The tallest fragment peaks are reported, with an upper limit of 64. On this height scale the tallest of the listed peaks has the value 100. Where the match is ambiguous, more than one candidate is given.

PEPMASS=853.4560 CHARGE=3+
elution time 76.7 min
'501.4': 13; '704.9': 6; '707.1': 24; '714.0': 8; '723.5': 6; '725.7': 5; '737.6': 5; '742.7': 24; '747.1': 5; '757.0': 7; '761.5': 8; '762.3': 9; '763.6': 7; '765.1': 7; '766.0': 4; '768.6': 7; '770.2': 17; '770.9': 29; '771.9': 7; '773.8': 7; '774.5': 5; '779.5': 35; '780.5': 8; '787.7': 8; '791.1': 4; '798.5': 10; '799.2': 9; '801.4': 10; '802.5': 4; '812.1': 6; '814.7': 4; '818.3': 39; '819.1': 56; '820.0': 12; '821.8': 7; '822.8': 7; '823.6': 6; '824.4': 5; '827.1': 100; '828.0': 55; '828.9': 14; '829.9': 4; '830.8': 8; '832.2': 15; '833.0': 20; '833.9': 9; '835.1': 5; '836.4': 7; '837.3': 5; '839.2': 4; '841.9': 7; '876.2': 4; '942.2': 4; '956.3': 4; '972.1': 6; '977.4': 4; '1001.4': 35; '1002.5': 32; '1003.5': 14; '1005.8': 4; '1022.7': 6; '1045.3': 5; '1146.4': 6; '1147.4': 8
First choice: ITFPREGDETPNSIPADIVFVIK - 0.90
Mass error: +1.3 ppm | Share of listed intensity explained: 24% | Bond coverage: 6 of 22 | Measured neutral mass: 2557.346 Da | Stretches of unproven order: I1-G7, P11-I14, P15-I18, V19-K23
Assignments:
'501.4': 13 y_9++; '704.9': 6 ?; '707.1': 24 y_13++; '714.0': 8 ?; '723.5': 6 ?; '725.7': 5 ?; '737.6': 5 ?; '742.7': 24 ?; '747.1': 5 ?; '757.0': 7 ?; '761.5': 8 ?; '762.3': 9 ?; '763.6': 7 ?; '765.1': 7 ?; '766.0': 4 ?; '768.6': 7 ?; '770.2': 17 ?; '770.9': 29 ?; '771.9': 7 ?; '773.8': 7 ?; '774.5': 5 ?; '779.5': 35 b_14++; '780.5': 8 ?; '787.7': 8 ?; '791.1': 4 ?; '798.5': 10 ?; '799.2': 9 ?; '801.4': 10 b_7; '802.5': 4 b_7 isotope; '812.1': 6 ?; '814.7': 4 ?; '818.3': 39 ?; '819.1': 56 b_15-H2O++; '820.0': 12 ?; '821.8': 7 y_15++; '822.8': 7 ?; '823.6': 6 ?; '824.4': 5 ?; '827.1': 100 ?; '828.0': 55 ?; '828.9': 14 ?; '829.9': 4 ?; '830.8': 8 ?; '832.2': 15 ?; '833.0': 20 ?; '833.9': 9 ?; '835.1': 5 ?; '836.4': 7 ?; '837.3': 5 ?; '839.2': 4 ?; '841.9': 7 ?; '876.2': 4 ?; '942.2': 4 ?; '956.3': 4 ?; '972.1': 6 ?; '977.4': 4 b_18++; '1001.4': 35 y_9; '1002.5': 32 ?; '1003.5': 14 ?; '1005.8': 4 ?; '1022.7': 6 ?; '1045.3': 5 b_9; '1146.4': 6 b_10; '1147.4': 8 ?

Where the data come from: Protease used: trypsin. Fragmentation: CID. The fragment scans are low resolution (about ±0.5 m/z).